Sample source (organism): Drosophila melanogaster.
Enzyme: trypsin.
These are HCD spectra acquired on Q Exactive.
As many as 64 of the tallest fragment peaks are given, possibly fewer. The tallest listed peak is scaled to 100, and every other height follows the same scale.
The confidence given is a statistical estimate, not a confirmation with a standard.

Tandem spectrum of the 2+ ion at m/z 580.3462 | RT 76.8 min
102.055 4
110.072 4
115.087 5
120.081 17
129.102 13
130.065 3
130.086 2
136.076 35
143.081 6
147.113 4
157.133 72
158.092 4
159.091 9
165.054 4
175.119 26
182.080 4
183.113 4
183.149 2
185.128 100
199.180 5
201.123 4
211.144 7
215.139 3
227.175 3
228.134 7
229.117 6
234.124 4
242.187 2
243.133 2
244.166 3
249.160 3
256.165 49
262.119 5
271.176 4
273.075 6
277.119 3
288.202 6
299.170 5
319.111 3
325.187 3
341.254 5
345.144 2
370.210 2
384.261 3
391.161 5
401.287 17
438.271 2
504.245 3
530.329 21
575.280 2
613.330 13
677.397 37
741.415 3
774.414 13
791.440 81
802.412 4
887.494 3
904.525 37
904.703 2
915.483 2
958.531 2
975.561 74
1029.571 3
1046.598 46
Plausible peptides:
* IAALNFELLR (secure)
Modifications: none
Precursor error: +1.5 ppm
Share of listed intensity explained: 83%
Backbone bonds with an ion: 9 of 9
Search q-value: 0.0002
Explained peaks:
| m/z | ion |
|---|---|
| 185.128 | b2 |
| 791.440 | y6 |
| 975.561 | y8 |
| 157.133 | a2 |
| 256.165 | b3 |
| 1046.598 | y9 |
| 904.525 | y7 |
| 677.397 | y5 |
| 175.119 | y1 |
| 530.329 | y4 |
| 120.081 | immonium F |
| 401.287 | y3 |
| 613.330 | b6-NH3 |
| 774.414 | y6-NH3 |
| 228.134 | internal LN |
| 288.202 | y2 |
| 143.081 | internal AA |
| 299.170 | internal ALN |
| 262.119 | internal NF |
| 199.180 | internal LL-CO |
| 115.087 | internal AA-CO |
| 391.161 | internal NFE |
| 234.124 | internal NF-CO |
| 271.176 | y2-NH3 |
| 102.055 | immonium E |
| 158.092 | y1-NH3 |
| 504.245 | internal LNFE |
| 215.139 | internal EL-CO |
| 384.261 | y3-NH3 |
| 887.494 | y7-NH3 |
| 227.175 | internal LL |
| 1029.571 | y9-NH3 |
| 277.119 | internal FE |
| 370.210 | internal AALN |
| 243.133 | internal EL |
| 958.531 | y8-NH3 |